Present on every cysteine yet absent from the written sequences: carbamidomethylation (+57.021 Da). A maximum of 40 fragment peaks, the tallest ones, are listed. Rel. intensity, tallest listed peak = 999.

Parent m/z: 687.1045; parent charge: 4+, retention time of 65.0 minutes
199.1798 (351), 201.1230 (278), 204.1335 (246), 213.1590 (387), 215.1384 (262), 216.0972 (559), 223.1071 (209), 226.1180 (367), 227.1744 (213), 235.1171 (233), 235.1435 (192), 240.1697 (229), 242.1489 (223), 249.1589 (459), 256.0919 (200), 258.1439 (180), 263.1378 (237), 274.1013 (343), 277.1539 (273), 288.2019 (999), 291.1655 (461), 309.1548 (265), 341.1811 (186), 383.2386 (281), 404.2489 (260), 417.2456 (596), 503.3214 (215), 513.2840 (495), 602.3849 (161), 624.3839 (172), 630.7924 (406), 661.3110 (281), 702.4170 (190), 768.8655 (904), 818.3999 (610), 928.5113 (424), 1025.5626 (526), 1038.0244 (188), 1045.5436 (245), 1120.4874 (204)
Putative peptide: GDTIK(+43.01)LPAGTIVYLVNRDDEDELR - 40%
Precursor neutral mass: 2744.389 Da
Ions assigned: 226.12: int. PAG | 256.09: b_3-H2O | 274.10: b_3 | 288.20: y_2 | 417.25: y_3 | 630.79: y_10(2+) | 661.31: y_5 | 768.87: y_12(2+) | 818.40: y_13(2+) | 1038.02: y_18(2+)

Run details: Protein digestion was performed with trypsin. How were the ions fragmented? By HCD.